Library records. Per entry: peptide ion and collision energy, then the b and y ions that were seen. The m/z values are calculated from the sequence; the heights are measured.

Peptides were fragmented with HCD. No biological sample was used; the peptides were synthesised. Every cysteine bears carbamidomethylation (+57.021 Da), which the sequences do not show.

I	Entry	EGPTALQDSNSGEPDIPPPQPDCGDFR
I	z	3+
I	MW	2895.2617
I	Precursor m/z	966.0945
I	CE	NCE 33
# mass;norm. int.;Annotation
322.1874;100;y(2)
643.2852;95;y(11)(2+)
1286.5496;86;b(13)
594.7587;69;y(10)(2+)
175.1190;62;y(1)
1285.5630;55;y(11)
866.3461;55;y(7)
1091.4575;47;y(9)
1188.5103;37;y(10)
546.2324;24;y(9)(2+)
654.2664;21;y(5)

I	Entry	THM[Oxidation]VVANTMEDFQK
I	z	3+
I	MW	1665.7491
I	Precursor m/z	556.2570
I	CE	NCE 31
# mass;norm. int.;Annotation
666.3093;100;y(5)
485.2177;85;b(4)
147.1128;67;y(1)
797.3498;58;y(6)
239.1139;56;b(2)
386.1493;53;b(3)
584.2861;42;b(5)
422.2398;31;y(3)
537.2667;29;y(4)
655.3232;27;b(6)
769.3661;25;b(7)
275.1714;22;y(2)
870.4138;18;b(8)
898.3975;18;y(7)
435.7105;12;b(8)(2+)
1012.4404;9;y(8)
328.1653;8;b(6)(2+)
292.6467;8;b(5)(2+)
783.3580;5;y(13)(2+)
243.1125;4;b(4)(2+)
449.7024;4;y(7)(2+)
1083.4775;3;y(9)
506.7238;2;y(8)(2+)
1001.4543;1;b(9)
138.0893;1;y(2)(2+)

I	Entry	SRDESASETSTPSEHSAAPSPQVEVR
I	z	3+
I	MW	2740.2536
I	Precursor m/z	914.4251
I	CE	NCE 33
# mass;norm. int.;Annotation
911.4945;100;y(8)
1140.6007;37;y(11)
1053.5687;31;y(10)
982.5316;31;y(9)
915.8904;29;b(18)(2+)
844.8533;28;b(16)(2+)
1151.4811;27;b(11)
880.3719;25;b(17)(2+)
801.3373;20;b(15)(2+)
1464.6085;19;b(14)
274.1874;14;y(2)
862.3537;14;b(8)
175.1190;12;y(1)
1277.6597;10;y(12)
963.4014;8;b(9)
795.8972;8;y(15)(2+)
733.3111;6;b(7)

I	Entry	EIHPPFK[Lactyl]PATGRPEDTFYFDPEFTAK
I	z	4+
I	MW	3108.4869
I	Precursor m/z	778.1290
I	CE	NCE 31
# mass;norm. int.;Annotation
692.3614;100;y(6)
807.3883;39;y(7)
996.9943;39;b(17)(2+)
923.4601;39;b(16)(2+)
954.4567;32;y(8)
380.1928;29;b(3)
1095.0129;27;y(19)(2+)
319.1976;19;y(3)
1078.5260;18;b(18)(2+)
346.6843;14;y(6)(2+)
461.2451;14;b(7)(2+)
1117.5200;13;y(9)
466.2660;12;y(4)
147.1128;12;y(1)
872.9363;10;b(15)(2+)
595.3086;9;y(5)
921.4828;9;b(7)
1010.9680;9;y(17)(2+)
721.3668;9;b(6)
218.1499;7;y(2)
1209.5737;5;b(20)(2+)
1046.4866;5;y(18)(2+)
477.2456;3;b(4)
815.4229;3;b(14)(2+)
404.1978;3;y(7)(2+)
931.9334;2;y(15)(2+)
702.3751;2;b(12)(2+)
956.4607;2;y(24)(3+)
340.1834;2;b(8)(3+)
960.4442;1;y(16)(2+)
910.7744;1;y(23)(3+)
509.7715;1;b(8)(2+)
1322.6213;1;b(22)(2+)
730.3444;1;y(19)(3+)
1268.6052;1;y(21)(2+)
1152.0602;1;b(19)(2+)
1089.5728;1;b(9)
1264.5885;1;y(10)
1490.7294;1;y(25)(2+)
1018.5356;1;b(8)
740.8352;1;y(12)(2+)
697.9935;1;y(18)(3+)

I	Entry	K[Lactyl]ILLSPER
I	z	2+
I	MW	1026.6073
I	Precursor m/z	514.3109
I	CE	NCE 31
# mass;norm. int.;Annotation
714.4145;100;y(6)
175.1190;55;y(1)
601.3304;41;y(5)
314.2074;37;b(2)
488.2463;33;y(4)
362.7338;19;b(6)(2+)
427.2915;16;b(3)
827.4985;13;y(7)
401.2143;13;y(3)
304.1616;4;y(2)
540.3755;3;b(4)
427.2551;2;b(7)(2+)
627.4076;1;b(5)

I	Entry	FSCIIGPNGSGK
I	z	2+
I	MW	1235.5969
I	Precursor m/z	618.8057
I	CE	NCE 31
# mass;norm. int.;Annotation
616.3049;100;y(7)
729.3890;71;y(8)
395.1384;35;b(3)
559.2834;27;y(6)
842.4730;24;y(9)
147.1128;16;y(1)
348.1878;12;y(4)
235.1077;12;b(2)
508.2224;8;b(4)
1002.5037;7;y(10)
1089.5358;7;y(11)
291.1663;5;y(3)
204.1343;5;y(2)
462.2307;3;y(5)
501.7555;2;y(10)(2+)
621.3065;1;b(5)
280.1454;1;y(6)(2+)
946.4451;1;b(9)
1033.4772;1;b(10)
421.7402;1;y(9)(2+)
678.3279;1;b(6)

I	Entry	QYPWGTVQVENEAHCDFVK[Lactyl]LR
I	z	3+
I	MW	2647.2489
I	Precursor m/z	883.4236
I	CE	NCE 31
# mass;norm. int.;Annotation
175.1190;100;y(1)
734.4559;87;y(5)
292.1292;67;b(2)
488.3191;64;y(3)
1037.5048;45;y(17)(2+)
288.2030;44;y(2)
673.8297;30;y(10)(2+)
849.4828;19;y(6)
389.1819;17;b(3)
960.4574;16;b(8)
587.3875;12;y(4)
832.3988;7;b(7)
795.3725;6;y(12)(2+)
900.3939;5;b(15)(2+)
1188.5684;5;b(10)
820.3786;3;b(14)(2+)
908.9360;3;y(14)(2+)
1146.5724;3;y(8)
1008.9940;2;y(16)(2+)
1502.6910;2;b(13)
573.7899;1;y(8)(2+)

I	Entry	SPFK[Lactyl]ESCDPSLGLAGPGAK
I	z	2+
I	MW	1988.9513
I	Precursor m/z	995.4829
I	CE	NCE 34
# mass;norm. int.;Annotation
967.5571;100;y(11)
429.2456;53;y(5)
670.3882;42;y(8)
500.2827;37;y(6)
372.2242;34;y(4)
532.2766;28;b(4)
185.0921;25;b(2)
332.1605;25;b(3)
661.3192;21;b(5)
1082.5841;15;y(12)
147.1128;11;y(1)
218.1499;10;y(2)
1715.7946;9;b(16)
783.4723;9;y(9)
613.3668;7;y(7)
275.1714;6;y(3)
748.3512;6;b(6)
870.5043;5;y(10)

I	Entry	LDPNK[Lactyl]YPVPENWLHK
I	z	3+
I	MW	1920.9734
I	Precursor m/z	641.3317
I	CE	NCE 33
# mass;norm. int.;Annotation
923.4734;100;y(7)
803.3934;40;b(6)
462.2403;32;y(7)(2+)
640.3301;23;b(5)
1119.5946;22;y(9)
284.1717;16;y(2)
229.1183;13;b(2)
697.3780;11;y(5)
147.1128;7;y(1)
397.2558;6;y(3)
826.4206;6;y(6)
1282.6578;5;y(10)
1022.5418;4;y(8)
583.3351;3;y(4)
613.3086;3;b(10)(2+)
440.2140;2;b(4)
320.6687;2;b(5)(2+)
560.3009;2;y(9)(2+)
641.8326;2;y(10)(2+)
1482.7739;2;y(11)
326.1711;1;b(3)
450.7267;1;b(7)(2+)
999.5146;1;b(8)
888.4412;1;b(14)(2+)

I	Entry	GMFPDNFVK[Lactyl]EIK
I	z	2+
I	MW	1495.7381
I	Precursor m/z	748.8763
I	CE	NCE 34
# mass;norm. int.;Annotation
1161.6150;100;y(9)
581.3112;61;y(9)(2+)
1064.5623;50;y(8)
589.3555;49;y(4)
147.1128;46;y(1)
949.5353;46;y(7)
189.0692;32;b(2)
688.4240;31;y(5)
260.1969;20;y(2)
835.4924;18;y(6)
389.2395;12;y(3)
654.8453;10;y(10)(2+)
1308.6835;6;y(10)
336.1376;4;b(3)

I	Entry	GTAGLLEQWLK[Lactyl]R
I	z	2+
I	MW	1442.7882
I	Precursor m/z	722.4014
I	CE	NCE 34
# mass;norm. int.;Annotation
1044.5836;100;y(7)
931.4996;99;y(6)
802.4570;50;y(5)
175.1190;45;y(1)
674.3984;38;y(4)
1214.6892;26;y(9)
375.2350;25;y(2)
488.3191;20;y(3)
287.1350;19;b(4)
1157.6677;13;y(8)
1285.7263;12;y(10)
400.2191;12;b(5)
159.0764;9;b(2)
513.3031;9;b(6)
230.1135;5;b(3)
956.4836;2;b(9)

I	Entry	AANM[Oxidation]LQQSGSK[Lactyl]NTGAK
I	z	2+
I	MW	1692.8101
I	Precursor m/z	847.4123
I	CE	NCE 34
# mass;norm. int.;Annotation
921.4636;100;y(9)
257.1244;70;b(3)
1049.5222;60;y(10)
404.1598;46;b(4)
490.2620;43;y(5)
1290.6648;32;y(12)

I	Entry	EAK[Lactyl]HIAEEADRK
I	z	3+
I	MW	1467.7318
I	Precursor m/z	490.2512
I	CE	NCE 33
# mass;norm. int.;Annotation
489.2780;100;y(4)
618.3206;97;y(5)
747.3632;81;y(6)
818.4003;73;y(7)
303.2139;53;y(2)
534.7753;50;y(9)(2+)
418.2408;32;y(3)
152.1106;26;y(2)(2+)
538.2620;24;b(4)
931.4843;22;y(8)
245.1426;18;y(4)(2+)
201.0870;16;b(2)
634.8333;16;y(10)(2+)
147.1128;15;y(1)
409.7038;14;y(7)(2+)
401.2031;13;b(3)
466.2458;10;y(8)(2+)
309.6639;8;y(5)(2+)
651.3461;7;b(5)
722.3832;6;b(6)
670.3519;6;y(11)(2+)
374.1852;5;y(6)(2+)
490.7378;4;b(8)(2+)
661.8204;4;b(11)(2+)
326.1767;3;b(5)(2+)